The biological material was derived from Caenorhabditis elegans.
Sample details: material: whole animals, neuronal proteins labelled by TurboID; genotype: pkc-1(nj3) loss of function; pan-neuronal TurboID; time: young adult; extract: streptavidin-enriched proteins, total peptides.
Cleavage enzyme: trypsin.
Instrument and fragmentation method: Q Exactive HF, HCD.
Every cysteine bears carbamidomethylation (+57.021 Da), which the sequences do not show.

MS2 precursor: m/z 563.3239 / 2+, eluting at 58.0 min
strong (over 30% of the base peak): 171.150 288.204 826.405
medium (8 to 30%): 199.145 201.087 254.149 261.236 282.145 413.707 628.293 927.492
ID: VVNGQKPDIR - toss-up, 60% or something else - toss-up, 40%
Measured neutral mass: 1124.633 Da
Explained peaks: a2 = 171.150, b2 = 199.145, y2 = 288.204, y8 = 927.492